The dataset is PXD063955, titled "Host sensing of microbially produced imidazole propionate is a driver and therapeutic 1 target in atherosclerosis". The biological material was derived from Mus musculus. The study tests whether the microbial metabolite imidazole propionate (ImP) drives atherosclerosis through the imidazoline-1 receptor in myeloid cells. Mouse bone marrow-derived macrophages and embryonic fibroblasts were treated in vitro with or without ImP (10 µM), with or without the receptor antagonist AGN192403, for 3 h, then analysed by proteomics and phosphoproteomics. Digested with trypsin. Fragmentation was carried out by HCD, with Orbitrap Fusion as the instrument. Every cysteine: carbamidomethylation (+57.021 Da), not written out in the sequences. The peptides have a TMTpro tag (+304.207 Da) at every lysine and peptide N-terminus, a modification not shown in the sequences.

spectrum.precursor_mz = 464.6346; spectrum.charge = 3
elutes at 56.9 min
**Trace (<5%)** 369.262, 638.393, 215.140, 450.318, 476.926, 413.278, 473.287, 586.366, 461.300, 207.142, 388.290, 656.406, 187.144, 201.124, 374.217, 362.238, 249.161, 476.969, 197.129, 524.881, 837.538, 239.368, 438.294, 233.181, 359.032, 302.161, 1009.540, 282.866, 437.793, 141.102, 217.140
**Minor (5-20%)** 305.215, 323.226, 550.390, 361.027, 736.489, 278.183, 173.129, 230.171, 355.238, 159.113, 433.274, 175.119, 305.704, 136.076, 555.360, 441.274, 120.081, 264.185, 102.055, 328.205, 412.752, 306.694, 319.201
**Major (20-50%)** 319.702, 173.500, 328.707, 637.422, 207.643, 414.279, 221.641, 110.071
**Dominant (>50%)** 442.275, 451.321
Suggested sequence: HITVSVK [almost certain]
Modifications: only the fixed ones | Mass error: +1.9 ppm | Matched intensity: 61% | Backbone bonds with an ion: 6 of 6 | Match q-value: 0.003 | Observed mass: 1390.882 Da | Cleavage: one end was not made by the enzyme
Assigned peaks:
b(1)	442.275
y(1)	451.321
b(3)-H2O²⁺	319.702
b(3)²⁺	328.707
y(3)	637.422
a(1)	414.279
b(1)²⁺	221.641
imm. H	110.071
intact tag	305.215
y(2)	550.390
y(4)	736.489
b(2)²⁺	278.183
internal TV-CO	173.129
b(2)	555.360
b(5)-H2O²⁺	412.752
b(3)-H2O	638.393
internal IT	215.140
b(3)	656.406
internal IT-CO	187.144
internal TV	201.124
internal IT-H2O	197.129
y(5)	837.538